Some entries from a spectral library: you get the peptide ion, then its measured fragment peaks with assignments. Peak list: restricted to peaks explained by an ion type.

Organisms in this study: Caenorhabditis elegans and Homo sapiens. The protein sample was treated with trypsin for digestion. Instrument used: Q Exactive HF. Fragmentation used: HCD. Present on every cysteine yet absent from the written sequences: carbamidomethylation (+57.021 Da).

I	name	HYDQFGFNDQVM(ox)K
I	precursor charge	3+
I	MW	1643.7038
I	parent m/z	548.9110
Peak m/z, height, assignment
120.081, 999, imm(F)
129.102, 76, y1-H2O
130.086, 65, y1-NH3
136.076, 125, imm(Y)
147.113, 93, y1
177.103, 66, FG-CO internal
205.098, 25, FG internal
230.078, 28, ND internal
230.150, 36, y2-CH4SO
244.093, 36, DQ internal
273.135, 63, a2
294.148, 122, y2
301.129, 113, b2
329.219, 20, y3-CH4SO
358.136, 60, NDQ internal
377.146, 20, FND internal
393.217, 47, y3
398.146, 126, b3-H2O
416.156, 80, b3
504.252, 24, y4-NH3
516.219, 32, a4
521.280, 21, y4
526.204, 23, b4-H2O
544.216, 293, b4
572.304, 40, y5-CH4SO
636.303, 39, y5
686.349, 63, y6-CH4SO
691.283, 30, b5
731.280, 22, b6-NH3
733.319, 23, y6-NH3
748.307, 102, b6
750.347, 54, y6
890.433, 19, y8-CH4SO
Conf.: 0.99

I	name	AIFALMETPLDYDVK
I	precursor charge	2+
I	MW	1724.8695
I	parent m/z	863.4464
Peak m/z, height, assignment
120.081, 569, imm(F)
129.102, 52, y1-H2O
130.087, 46, y1-NH3
147.113, 106, y1
157.134, 380, a2
183.150, 76, PL-CO internal
185.129, 535, b2
191.118, 95, FA-CO internal
211.144, 107, PL internal
217.135, 77, LM-CO internal
219.113, 319, FA internal
245.131, 85, LM internal
246.181, 210, y2
261.091, 76, ME internal
261.159, 53, IF internal
316.168, 46, ALM internal
326.171, 255, PLD internal
332.197, 999, b3
361.208, 140, y3
362.138, 53, MET internal
375.240, 139, a4
394.125, 61, DYD internal
403.234, 618, b4
427.219, 70, TPLD internal
488.325, 71, a5
489.237, 65, PLDY internal
516.320, 86, b5
524.272, 265, y4
604.262, 389, PLDYD internal
639.299, 141, y5
703.329, 60, PLDYDV internal
752.386, 38, y6
849.437, 571, y7
950.484, 238, y8
1061.516, 70, y9-H2O
1079.529, 199, y9
1210.568, 291, y10
1323.649, 136, y11
Conf.: 0.99

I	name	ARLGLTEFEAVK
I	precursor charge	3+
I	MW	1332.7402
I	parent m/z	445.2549
Peak m/z, height, assignment
102.055, 508, imm(E)
120.081, 999, imm(F)
129.102, 476, y1-H2O
130.086, 427, y1-NH3
143.118, 175, LG-CO internal
147.113, 704, y1
171.113, 110, LG internal
187.144, 122, LT-CO internal
201.087, 177, EA internal
211.121, 206, b2-NH3
215.139, 79, LT internal
228.145, 140, b2
246.181, 280, y2
249.123, 179, EF-CO internal
259.109, 102, EF-H2O internal
277.118, 353, EF internal
306.695, 99, b6^2
317.218, 364, y3
348.155, 420, FEA internal
362.210, 68, b7-H2O^2
370.257, 75, a4
388.150, 128, EFE-H2O internal
398.251, 577, b4
406.161, 73, EFE internal
428.253, 130, y4-H2O
483.340, 583, a5
511.336, 519, b5
584.388, 74, a6
593.330, 445, y5
594.377, 290, b6-H2O
612.384, 143, b6
704.360, 79, y6-H2O
713.435, 92, a7
722.375, 165, y6
723.412, 101, b7-H2O
741.426, 163, b7
823.423, 65, y7
Conf.: 0.99

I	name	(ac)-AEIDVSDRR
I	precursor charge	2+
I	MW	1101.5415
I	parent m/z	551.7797
Peak m/z, height, assignment
84.045, 183, imm(E-H2O)
86.097, 999, imm(L/I)
88.040, 99, imm(D)
102.056, 492, imm(E)
112.087, 164, imm(R-NH3)
114.055, 299, b1
158.092, 83, y1-NH3
175.119, 656, y1
243.098, 447, b2
316.678, 806, y5^2
328.190, 81, a3
331.221, 335, y2
356.185, 132, b3
374.190, 89, y6^2
430.734, 232, y7^2
471.211, 100, b4
495.256, 96, y8^2
516.252, 121, y4-NH3
542.773, 96, precursor-H2O^2
615.322, 95, y5-NH3
730.350, 187, y6-NH3
Conf.: 0.99

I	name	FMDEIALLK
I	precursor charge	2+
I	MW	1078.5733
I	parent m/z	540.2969
Peak m/z, height, assignment
84.045, 80, imm(E-H2O)
84.081, 133, imm(K-NH3)
86.097, 999, imm(L/I)
102.055, 78, imm(E)
104.053, 88, imm(M)
120.081, 975, imm(F)
129.103, 234, y1-H2O
130.086, 366, y1-NH3
147.113, 264, y1
251.122, 434, a2
260.197, 143, y2
358.160, 145, DEI internal
373.279, 95, y3
429.197, 265, DEIA internal
444.319, 92, y4
801.472, 165, y7
932.522, 66, y8
Conf.: 0.99